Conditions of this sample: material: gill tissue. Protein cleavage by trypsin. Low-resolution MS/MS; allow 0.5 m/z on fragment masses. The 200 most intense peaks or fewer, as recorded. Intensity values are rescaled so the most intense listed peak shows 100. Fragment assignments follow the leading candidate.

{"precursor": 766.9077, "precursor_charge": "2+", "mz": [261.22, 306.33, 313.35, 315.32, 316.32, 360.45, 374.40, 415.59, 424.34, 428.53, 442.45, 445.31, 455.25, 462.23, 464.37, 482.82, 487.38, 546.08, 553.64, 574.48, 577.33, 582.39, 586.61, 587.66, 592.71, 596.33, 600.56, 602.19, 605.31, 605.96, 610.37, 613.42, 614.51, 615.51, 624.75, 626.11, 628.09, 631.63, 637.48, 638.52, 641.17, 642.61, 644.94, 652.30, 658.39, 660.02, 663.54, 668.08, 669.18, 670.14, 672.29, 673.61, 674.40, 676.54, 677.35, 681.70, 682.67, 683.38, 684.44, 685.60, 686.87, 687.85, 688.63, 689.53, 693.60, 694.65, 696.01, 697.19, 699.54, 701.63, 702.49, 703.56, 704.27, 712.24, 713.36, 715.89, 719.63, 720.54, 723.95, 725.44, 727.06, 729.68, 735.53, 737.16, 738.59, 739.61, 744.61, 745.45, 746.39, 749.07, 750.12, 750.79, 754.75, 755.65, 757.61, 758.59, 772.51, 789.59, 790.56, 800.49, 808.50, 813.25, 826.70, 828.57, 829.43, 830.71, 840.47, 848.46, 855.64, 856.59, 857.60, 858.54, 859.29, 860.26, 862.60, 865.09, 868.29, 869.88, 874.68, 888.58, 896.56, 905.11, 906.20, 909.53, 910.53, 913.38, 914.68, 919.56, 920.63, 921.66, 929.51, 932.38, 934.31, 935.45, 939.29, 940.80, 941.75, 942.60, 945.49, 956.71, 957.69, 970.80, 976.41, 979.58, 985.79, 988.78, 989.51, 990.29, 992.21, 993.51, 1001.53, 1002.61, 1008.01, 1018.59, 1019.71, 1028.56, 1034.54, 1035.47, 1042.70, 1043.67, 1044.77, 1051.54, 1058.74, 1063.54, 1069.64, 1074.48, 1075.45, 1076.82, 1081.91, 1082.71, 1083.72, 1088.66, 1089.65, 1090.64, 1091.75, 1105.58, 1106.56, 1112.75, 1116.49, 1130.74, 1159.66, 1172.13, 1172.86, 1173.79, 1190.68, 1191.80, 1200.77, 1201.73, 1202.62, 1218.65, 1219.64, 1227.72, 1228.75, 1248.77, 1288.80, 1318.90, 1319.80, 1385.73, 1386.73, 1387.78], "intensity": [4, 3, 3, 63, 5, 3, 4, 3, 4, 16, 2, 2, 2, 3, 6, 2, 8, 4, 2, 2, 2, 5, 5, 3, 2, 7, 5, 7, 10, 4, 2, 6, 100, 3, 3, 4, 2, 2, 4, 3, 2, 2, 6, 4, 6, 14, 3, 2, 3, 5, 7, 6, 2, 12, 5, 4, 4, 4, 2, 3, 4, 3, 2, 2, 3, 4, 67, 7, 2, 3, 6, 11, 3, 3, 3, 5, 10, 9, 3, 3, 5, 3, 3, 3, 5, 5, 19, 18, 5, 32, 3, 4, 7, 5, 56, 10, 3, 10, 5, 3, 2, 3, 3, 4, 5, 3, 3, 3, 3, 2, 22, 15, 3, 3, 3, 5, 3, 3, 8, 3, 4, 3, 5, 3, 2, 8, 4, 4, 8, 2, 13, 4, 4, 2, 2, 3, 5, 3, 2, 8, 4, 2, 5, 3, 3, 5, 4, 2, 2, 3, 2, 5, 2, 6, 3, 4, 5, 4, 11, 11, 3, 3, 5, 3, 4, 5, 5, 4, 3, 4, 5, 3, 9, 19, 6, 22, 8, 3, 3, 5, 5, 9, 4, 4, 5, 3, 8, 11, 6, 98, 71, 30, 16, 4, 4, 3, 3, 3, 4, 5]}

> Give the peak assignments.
{"315.32": "y3+", "428.53": "y4+", "613.42": "y6+", "744.61": "y7+", "857.60": "y8+", "956.71": "y9+", "1130.74": "y11+", "1227.72": "y12+", "614.51": "y12++", "696.01": "y13++", "306.33": "b3+", "577.33": "b6+", "676.54": "b7+", "789.59": "b8+", "920.63": "b9+", "1034.54": "b10+", "1105.58": "b11+", "1218.65": "b12+", "1386.73": "b14+", "1201.73": "b12-NH3+", "757.61": "p-H2O++", "677.35": "b7+ isotope", "790.56": "b8+ isotope", "858.54": "y8+ isotope", "921.66": "b9+ isotope", "957.69": "y9+ isotope", "1035.47": "b10+ isotope", "1106.56": "b11+ isotope", "1202.62": "b12-NH3+ isotope", "1219.64": "b12+ isotope", "1228.75": "y12+ isotope"}

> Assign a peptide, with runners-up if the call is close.
AAYPSSVLMNAIPAK, 99%

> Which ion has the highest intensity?
The peak at m/z 614.51 is assigned to y12++, which represents the last 12 residues (PSSVLMNAIPAK), charge 2+.

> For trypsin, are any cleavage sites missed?
None.